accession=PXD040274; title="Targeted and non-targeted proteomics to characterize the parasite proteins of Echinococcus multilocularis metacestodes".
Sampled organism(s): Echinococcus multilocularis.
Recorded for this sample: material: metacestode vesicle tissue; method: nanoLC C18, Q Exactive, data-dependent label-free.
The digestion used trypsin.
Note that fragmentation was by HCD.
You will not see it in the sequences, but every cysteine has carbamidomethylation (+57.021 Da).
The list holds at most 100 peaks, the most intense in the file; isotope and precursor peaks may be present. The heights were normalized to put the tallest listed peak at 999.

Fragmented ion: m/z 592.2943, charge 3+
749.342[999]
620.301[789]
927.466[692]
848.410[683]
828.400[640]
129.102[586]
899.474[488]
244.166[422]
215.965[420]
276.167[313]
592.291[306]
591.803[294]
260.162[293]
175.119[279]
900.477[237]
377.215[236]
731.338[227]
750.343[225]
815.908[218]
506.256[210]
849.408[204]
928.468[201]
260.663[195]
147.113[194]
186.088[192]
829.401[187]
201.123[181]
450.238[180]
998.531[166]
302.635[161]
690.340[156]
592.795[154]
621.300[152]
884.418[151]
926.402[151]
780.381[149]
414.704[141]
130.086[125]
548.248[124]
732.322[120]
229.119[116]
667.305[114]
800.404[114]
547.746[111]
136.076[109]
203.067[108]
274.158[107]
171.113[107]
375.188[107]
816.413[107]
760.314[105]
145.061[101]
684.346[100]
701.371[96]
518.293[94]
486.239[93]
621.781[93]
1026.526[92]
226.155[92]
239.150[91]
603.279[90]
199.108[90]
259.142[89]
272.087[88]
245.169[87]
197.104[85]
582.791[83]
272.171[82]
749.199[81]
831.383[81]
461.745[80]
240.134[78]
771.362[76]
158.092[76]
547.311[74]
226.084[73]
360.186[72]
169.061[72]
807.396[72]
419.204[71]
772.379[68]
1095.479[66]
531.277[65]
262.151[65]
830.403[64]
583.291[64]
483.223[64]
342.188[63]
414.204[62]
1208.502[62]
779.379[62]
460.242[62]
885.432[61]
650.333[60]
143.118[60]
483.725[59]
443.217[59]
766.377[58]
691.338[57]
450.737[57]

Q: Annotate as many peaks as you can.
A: b2 (145.061); y1-NH3 (158.092); PT-CO internal (171.113); y1 (175.119); AN internal (186.088); PT internal (199.108); VE-CO internal (201.123); VE internal (229.119); y2-NH3 (259.142); y2 (276.167); ANR internal (342.188); y3-NH3 (360.186); y3 (377.215); b9²⁺ (414.704); b5 (486.239); y4 (506.256); precursor³⁺ (592.291); y5-NH3 (603.279); y5 (620.301); y5 M+1 (621.300); b7 (684.346); y6-H2O (731.338); y6-NH3 (732.322); y6 (749.342); y6 M+1 (750.343); a9 (800.404); y15-NH3²⁺ (807.396); y15²⁺ (815.908); y15²⁺ M+1 (816.413); b9 (828.400); b9 M+1 (829.401); b9 M+2 (830.403); y7-NH3 (831.383); y7 (848.410); y7 M+1 (849.408); a10 (899.474); a10 M+1 (900.477); b10 (927.466); b10 M+1 (928.468); b11 (1026.526)

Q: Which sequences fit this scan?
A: GSANRPTSGVVENETTR
Confidence in the match: 99%

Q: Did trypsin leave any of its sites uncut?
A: None.

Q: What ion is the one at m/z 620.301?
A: That's y5 at m/z 620.301, in other words the last 5 residues (NETTR), charge 1+.

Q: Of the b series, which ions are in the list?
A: b2, b5, b7, b9, b10 and b11.